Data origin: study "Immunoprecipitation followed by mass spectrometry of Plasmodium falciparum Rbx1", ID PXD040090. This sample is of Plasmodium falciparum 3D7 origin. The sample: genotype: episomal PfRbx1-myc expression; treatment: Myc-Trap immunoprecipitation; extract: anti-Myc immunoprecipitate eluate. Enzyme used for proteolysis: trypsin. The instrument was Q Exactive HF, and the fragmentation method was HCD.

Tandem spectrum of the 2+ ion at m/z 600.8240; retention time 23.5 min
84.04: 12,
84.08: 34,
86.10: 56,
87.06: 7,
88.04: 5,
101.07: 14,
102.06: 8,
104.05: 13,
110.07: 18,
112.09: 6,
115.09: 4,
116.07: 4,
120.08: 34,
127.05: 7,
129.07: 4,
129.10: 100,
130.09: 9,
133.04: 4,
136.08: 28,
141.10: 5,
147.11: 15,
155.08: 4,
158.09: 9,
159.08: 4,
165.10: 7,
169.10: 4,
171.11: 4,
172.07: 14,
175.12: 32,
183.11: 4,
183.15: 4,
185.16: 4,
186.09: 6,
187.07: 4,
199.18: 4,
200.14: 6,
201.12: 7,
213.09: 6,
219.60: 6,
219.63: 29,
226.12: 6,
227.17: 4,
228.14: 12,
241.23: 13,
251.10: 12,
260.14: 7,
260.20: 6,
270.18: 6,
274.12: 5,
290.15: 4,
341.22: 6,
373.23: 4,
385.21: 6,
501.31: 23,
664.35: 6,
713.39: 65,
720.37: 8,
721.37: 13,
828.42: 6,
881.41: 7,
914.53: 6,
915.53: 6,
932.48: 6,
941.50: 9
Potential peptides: {"MKLDPDVNLR": "98%"}
Molecular formula: C51H89N15O16S
Calculated mass: 1199.6332 Da
Precursor error: +0.2 ppm
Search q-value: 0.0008
Organism: Plasmodium falciparum
Observed mass: 1199.633 Da
Peak labels: 175.12 [y1 +R], 501.31 [y4 +VNL], 713.39 [y6 +PD], 828.42 [y7 +D], 941.50 [y8 +L], 260.14 [b2 +MK], 373.23 [b3 +L], 158.09 [y1-NH3], 84.08 [immonium K-NH3], 86.10 [immonium L/I], 87.06 [immonium N], 88.04 [immonium D], 104.05 [immonium M], 112.09 [immonium R-NH3]